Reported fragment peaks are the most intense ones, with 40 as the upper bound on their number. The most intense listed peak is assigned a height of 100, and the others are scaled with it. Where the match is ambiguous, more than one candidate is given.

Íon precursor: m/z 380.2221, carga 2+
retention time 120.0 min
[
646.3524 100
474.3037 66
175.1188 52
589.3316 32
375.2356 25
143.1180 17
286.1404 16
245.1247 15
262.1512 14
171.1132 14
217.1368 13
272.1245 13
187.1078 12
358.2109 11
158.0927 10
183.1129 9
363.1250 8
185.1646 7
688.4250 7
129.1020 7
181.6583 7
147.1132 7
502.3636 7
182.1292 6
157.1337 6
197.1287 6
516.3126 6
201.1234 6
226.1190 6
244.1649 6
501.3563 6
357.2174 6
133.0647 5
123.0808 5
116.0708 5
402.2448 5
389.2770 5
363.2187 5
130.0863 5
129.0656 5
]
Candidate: LGDVLSR
Confidence: 0.99
Other candidates: none in contention
Calculated monoisotopic mass: 758.4287 Da
Backbone bonds with an ion: 6 of 6
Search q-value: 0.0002
From protein: Possible carboxylase (Rv1722, P71980)
Protein positions: 288-294
Observed mass: 758.430 Da
Residues the ladder does not order: none
Ions assigned:
[
646.3524 100 [y6]
474.3037 66 [y4]
175.1188 52 [y1]
589.3316 32 [y5]
375.2356 25 [y3]
143.1180 17 [a2]
286.1404 16 [b3]
245.1247 15 [y2-NH3]
262.1512 14 [y2]
171.1132 14 [b2]
217.1368 13 [unknown]
272.1245 13 [int. GDV]
187.1078 12 [unknown]
358.2109 11 [y3-NH3]
158.0927 10 [y1-NH3]
183.1129 9 [int. LS-H2O]
363.1250 8 [unknown]
185.1646 7 [unknown]
688.4250 7 [unknown]
129.1020 7 [unknown]
181.6583 7 [unknown]
147.1132 7 [unknown]
502.3636 7 [unknown]
182.1292 6 [unknown]
157.1337 6 [unknown]
197.1287 6 [unknown]
516.3126 6 [unknown]
201.1234 6 [int. LS]
226.1190 6 [unknown]
244.1649 6 [unknown]
501.3563 6 [unknown]
357.2174 6 [unknown]
133.0647 5 [unknown]
123.0808 5 [unknown]
116.0708 5 [unknown]
402.2448 5 [unknown]
389.2770 5 [unknown]
363.2187 5 [unknown]
130.0863 5 [unknown]
129.0656 5 [unknown]
]

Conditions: The sample material stems from Mycobacterium tuberculosis H37Rv. The enzyme used for digestion was trypsin. Note that the instrument was Orbitrap Eclipse.